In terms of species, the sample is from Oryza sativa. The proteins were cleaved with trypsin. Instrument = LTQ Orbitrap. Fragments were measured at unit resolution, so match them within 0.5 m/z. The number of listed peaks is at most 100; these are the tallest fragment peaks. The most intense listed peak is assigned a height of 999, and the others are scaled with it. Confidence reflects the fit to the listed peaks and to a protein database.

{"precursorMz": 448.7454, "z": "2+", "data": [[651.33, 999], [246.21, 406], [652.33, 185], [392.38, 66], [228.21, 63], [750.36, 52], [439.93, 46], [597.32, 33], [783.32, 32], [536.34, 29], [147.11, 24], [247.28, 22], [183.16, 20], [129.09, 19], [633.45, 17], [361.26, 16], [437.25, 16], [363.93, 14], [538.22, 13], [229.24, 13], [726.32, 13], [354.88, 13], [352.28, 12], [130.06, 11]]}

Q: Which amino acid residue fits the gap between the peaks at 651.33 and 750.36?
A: A difference of 99.03 is observed; it matches valine (V), residue mass 99.07.

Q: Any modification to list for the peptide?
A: No, none to report.

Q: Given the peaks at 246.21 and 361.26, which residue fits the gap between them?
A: It works out to 115.05, which fits aspartate (D) (residue mass 115.03).

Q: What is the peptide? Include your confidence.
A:
1) IGEHVDVK 99%

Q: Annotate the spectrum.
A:
147.11,y1
246.21,y2
361.26,y3
597.32,y5
783.32,y7
392.38,y7^2
437.25,b4
536.34,b5
651.33,b6
750.36,b7
228.21,y2-H2O
439.93,precursor-H2O^2
652.33,b6 M+1